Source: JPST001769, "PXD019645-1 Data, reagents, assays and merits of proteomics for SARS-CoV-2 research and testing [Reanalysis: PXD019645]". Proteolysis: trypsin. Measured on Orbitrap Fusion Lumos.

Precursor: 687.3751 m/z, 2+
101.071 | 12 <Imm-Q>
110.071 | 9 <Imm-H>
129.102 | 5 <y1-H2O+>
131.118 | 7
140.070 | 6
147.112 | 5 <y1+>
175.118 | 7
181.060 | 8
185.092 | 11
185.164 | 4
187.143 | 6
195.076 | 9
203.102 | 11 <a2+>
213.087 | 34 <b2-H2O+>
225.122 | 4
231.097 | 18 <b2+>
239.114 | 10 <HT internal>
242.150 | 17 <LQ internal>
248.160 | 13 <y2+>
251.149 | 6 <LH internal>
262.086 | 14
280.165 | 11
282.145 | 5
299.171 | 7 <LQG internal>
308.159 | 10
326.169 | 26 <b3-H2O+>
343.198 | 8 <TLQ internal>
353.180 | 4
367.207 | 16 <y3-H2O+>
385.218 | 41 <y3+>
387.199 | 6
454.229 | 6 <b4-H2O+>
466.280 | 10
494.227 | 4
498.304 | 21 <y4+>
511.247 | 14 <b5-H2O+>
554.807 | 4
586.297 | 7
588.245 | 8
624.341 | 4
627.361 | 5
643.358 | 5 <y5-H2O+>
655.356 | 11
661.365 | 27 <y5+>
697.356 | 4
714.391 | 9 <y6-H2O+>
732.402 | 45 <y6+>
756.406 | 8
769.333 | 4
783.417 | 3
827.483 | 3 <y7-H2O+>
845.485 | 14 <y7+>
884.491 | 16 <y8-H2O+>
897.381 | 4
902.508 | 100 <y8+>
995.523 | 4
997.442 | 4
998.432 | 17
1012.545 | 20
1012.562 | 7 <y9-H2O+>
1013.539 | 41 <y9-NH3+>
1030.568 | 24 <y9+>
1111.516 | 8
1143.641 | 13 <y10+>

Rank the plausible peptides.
{"ETLQGLAYLHTK": 0.99}

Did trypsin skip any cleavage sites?
No.

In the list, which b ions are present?
b2.

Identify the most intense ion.
Peak at m/z 902.508, assigned y8+: the last 8 residues (GLAYLHTK), charge 1+.